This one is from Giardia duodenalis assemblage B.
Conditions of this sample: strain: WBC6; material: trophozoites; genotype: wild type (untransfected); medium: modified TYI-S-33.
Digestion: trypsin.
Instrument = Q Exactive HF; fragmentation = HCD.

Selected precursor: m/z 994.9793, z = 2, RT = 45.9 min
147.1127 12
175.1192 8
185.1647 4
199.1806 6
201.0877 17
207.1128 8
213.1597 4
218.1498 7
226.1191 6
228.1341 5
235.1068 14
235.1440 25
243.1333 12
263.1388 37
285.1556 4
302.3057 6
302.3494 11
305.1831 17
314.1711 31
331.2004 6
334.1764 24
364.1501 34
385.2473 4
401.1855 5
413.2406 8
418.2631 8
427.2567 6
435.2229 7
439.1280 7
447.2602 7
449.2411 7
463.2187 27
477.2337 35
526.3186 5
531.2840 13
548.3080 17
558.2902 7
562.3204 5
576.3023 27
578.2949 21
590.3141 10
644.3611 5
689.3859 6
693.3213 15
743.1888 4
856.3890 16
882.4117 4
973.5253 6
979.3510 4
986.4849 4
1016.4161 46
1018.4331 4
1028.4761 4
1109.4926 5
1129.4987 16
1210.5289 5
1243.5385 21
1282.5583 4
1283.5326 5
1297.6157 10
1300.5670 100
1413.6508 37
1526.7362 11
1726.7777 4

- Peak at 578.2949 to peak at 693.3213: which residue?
  The gap equals 115.0264 and corresponds to aspartate (D), which has a residue mass of 115.0269.

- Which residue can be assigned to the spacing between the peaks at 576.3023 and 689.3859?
  Observed 113.0836, residue mass 113.0841, matched to leucine or isoleucine (L/I).

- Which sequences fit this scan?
  1. VYAELIGNIC[Carbamidomethyl]YDC[Carbamidomethyl]LSAK	99%

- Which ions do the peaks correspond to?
  147.1127: y(1); 218.1498: y(2); 305.1831: y(3); 418.2631: y(4); 578.2949: y(5); 693.3213: y(6); 856.3890: y(7); 1016.4161: y(8); 1129.4987: y(9); 1243.5385: y(10); 1300.5670: y(11); 1413.6508: y(12); 1526.7362: y(13); 263.1388: b(2); 334.1764: b(3); 463.2187: b(4); 576.3023: b(5); 689.3859: b(6); 973.5253: b(9); 1282.5583: y(11)-18; 1283.5326: y(11)-17; 558.2902: b(5)-18; 235.1440: a(2); 435.2229: a(4); 548.3080: a(5); 201.0877: internal-AE; 207.1128: internal-YA-28; 228.1341: internal-NI; 235.1068: internal-YA; 243.1333: internal-EL; 285.1556: internal-IGN; 314.1711: internal-AEL; 364.1501: internal-YAE; 413.2406: internal-ELIG; 427.2567: internal-AELI; 439.1280: internal-C[Carbamidomethyl]YD; 477.2337: internal-YAEL

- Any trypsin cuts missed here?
  No.

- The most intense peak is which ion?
  It is y(11) at m/z 1300.5670: the last 11 residues (GNICYDCLSAK), charge 1+.

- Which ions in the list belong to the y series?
  y1, y2, y3, y4, y5, y6, y7, y8, y9, y10, y11, y12 and y13.